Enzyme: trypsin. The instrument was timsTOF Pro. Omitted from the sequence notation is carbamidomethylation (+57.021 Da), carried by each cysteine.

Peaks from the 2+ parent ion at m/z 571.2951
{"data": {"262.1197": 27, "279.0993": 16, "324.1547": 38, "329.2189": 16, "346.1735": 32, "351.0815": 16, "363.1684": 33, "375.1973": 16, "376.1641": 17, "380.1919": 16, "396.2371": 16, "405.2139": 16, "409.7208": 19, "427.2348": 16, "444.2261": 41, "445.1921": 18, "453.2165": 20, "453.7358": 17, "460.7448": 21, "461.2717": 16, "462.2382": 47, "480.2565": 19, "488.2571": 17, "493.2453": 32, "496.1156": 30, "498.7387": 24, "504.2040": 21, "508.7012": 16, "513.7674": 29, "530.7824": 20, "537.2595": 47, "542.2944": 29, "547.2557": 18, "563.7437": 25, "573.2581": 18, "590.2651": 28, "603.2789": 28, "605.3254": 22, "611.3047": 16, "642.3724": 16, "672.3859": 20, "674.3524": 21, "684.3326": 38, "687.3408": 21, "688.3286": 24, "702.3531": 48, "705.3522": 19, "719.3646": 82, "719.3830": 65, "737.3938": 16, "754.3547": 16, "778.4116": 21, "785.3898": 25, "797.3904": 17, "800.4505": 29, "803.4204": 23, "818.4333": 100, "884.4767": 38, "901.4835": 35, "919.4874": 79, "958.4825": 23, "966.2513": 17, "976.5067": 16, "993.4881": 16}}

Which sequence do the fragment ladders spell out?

The neutral mass is 1140.576 Da for the 2+ precursor at m/z 571.2951.

With water plus a proton (19.018) as the starting point, the y ladder from the C-terminus reads:
y? 324.1547: +305.1369 = an unresolved gap
y? 537.2595: +213.1048 = a mass that would fit G + R, or N + V
y? 684.3326: +147.0731 = F
y? 785.3898: +101.0572 = T
From the final y ion to the whole peptide (MH+): 356.19 = an unresolved gap

b ions: N-terminus first, starting mass one proton (1.007):
b? 605.3254: +604.3181 = an unresolved gap
b? 719.3646: +114.0392 = N
b? 818.4333: +99.0687 = V
b? 919.4874: +101.0541 = T
b? 976.5067: +57.0193 = G
Subtract the last b ion from the whole peptide (MH+, less water): 147.07 = F

What the steps support is (356.19 Da)TFNVTGF; they leave the rest open.

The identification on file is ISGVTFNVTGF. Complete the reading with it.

356.19 = ISGV (calculated 356.206)
Its calculated mass is 1140.582 Da, and the precursor gives 1140.576.

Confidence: 99%
Peak annotations:
324.1547 y3
405.2139 y4-18
537.2595 y5
605.3254 b6
684.3326 y6
702.3531 b7-17
719.3646 b7
785.3898 y7
818.4333 b8
901.4835 b9-18
919.4874 b9
958.4825 b10-18
976.5067 b10